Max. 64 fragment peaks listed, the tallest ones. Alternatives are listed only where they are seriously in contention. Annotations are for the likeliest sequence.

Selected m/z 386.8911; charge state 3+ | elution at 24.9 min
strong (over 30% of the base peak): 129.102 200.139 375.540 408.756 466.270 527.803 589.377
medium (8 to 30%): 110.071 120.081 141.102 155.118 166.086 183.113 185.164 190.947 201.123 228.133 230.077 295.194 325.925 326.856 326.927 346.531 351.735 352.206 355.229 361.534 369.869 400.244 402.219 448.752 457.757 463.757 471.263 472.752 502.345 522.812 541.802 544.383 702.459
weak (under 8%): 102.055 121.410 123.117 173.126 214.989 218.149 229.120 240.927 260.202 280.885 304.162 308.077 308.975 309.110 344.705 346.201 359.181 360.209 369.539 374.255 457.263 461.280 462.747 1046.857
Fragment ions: 218.149 y2+ | 374.255 y3+ | 502.345 y4+ | 589.377 y5+ | 295.194 y5++ | 702.459 y6+ | 351.735 y6++ | 408.756 y7++ | 466.270 y8++ | 522.812 y9++ | 228.133 b2+ | 471.263 b8++ | 129.102 y1-H2O+ | 201.123 y2-NH3+ | 400.244 y7-NH3++ | 457.263 y8-H2O++ | 457.757 y8-NH3++ | 462.747 b8-NH3++ | 200.139 a2+ | 229.120 LD internal | 230.077 DN internal
Top hit: NLDNISKRAK
Confidence: very strong, 99%
Chemical formula: C48H87N17O16 | Theoretical neutral mass: 1157.6517 Da | Intensity explained: 53% | Organism: Homo sapiens | Precursor neutral mass: 1157.651 Da | Order not shown by the fragments: A9-K10

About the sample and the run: Taxon: Homo sapiens. Note that fragmentation was by HCD.